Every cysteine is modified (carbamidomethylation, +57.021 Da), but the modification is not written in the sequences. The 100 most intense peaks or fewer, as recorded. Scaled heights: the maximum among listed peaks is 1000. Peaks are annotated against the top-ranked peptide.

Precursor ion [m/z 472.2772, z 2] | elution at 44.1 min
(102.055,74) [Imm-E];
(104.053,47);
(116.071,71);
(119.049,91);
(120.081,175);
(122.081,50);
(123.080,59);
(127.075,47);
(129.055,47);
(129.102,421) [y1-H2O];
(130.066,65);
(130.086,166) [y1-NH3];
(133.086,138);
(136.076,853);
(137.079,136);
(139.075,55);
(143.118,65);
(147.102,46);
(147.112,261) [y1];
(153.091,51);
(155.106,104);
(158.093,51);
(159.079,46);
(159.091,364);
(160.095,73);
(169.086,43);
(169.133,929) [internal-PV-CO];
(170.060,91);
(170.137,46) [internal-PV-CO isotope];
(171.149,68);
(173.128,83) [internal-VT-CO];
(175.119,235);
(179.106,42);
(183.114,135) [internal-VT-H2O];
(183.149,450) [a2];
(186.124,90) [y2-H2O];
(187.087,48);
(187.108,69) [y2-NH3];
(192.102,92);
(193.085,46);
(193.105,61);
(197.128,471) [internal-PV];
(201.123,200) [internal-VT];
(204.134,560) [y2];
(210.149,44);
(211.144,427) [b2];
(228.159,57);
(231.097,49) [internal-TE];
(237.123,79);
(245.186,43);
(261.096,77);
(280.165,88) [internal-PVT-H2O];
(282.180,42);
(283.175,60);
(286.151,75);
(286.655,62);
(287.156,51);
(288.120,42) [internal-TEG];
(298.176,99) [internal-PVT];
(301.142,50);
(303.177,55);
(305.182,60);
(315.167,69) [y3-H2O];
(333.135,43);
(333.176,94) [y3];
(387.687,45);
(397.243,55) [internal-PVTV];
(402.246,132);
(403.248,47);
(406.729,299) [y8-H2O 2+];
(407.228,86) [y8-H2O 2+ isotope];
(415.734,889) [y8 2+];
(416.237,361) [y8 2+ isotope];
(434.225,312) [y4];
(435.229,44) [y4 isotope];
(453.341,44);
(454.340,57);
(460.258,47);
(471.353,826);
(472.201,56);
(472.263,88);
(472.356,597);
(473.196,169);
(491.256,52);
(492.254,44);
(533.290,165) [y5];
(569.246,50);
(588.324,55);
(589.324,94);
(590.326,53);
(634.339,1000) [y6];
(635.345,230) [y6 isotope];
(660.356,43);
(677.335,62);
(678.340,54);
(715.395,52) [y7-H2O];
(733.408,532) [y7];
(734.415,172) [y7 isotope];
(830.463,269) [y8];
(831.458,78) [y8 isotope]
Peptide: LPVTVTEGK
Match probability: 99%
Molecular formula: C42H74N10O14
Error: +1.3 ppm
From protein: Alpha-2-macroglobulin isoform X1 (LOC106612540, A0ABM3FAX4)
Protein positions: 517-525
Species: Salmo salar
Measured neutral mass: 942.540 Da
Order taken from the database: none

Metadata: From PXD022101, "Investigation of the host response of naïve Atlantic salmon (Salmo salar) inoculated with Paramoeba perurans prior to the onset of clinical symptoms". The sample derives from Salmo salar. Sample details: material: blood serum. The proteins were cleaved with trypsin. Spectra were recorded on Q Exactive using HCD fragmentation.